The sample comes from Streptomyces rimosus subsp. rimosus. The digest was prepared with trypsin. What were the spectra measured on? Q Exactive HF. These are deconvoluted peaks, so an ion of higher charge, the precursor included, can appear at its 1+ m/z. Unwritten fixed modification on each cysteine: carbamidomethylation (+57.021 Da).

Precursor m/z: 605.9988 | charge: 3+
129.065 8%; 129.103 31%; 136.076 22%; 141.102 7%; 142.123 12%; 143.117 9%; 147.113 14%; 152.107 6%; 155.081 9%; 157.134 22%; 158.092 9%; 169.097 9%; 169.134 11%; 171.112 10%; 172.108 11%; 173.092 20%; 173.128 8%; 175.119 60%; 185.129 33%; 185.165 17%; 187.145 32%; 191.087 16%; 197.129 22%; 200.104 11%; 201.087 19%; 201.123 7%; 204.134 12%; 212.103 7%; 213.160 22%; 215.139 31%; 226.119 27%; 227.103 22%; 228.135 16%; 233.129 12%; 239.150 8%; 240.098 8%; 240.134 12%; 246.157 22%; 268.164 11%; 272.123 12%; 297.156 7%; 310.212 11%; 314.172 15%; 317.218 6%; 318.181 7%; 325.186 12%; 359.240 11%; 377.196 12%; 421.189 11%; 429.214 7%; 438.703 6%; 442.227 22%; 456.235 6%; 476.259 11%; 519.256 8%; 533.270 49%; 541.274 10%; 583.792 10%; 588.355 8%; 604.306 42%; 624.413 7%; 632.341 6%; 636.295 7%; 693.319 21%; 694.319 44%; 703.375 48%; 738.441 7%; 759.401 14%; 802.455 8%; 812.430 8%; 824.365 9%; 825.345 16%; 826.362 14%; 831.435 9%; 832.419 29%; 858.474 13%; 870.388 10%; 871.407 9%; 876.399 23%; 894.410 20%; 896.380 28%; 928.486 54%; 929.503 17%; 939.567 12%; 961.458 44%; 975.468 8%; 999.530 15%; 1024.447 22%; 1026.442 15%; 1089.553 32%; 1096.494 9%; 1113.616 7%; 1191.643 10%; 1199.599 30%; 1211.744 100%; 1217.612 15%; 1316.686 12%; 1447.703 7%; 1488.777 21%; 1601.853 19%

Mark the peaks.
158.092 [y1-17], 175.119 [y1], 187.145 [a2], 197.129 [b2-18], 215.139 [b2], 228.135 [int. VAG], 246.157 [y2], 310.212 [b3-18], 533.270 [y5], 604.306 [y6], 703.375 [y7], 812.430 [b16-18^2+], 832.419 [y8], 961.458 [y9], 1089.553 [y10], 1113.616 [b10], 1199.599 [y11-18], 1217.612 [y11], 1316.686 [y12], 1488.777 [y14], 1601.853 [y15]

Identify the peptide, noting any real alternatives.
LTLTAVQKEEVAGTEAR
ID confidence: high

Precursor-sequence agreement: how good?
theoretical_mz=605.9985; error=+0.4 ppm.

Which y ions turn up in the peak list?
y1, y2, y5, y6, y7, y8, y9, y10, y11, y12, y14 and y15.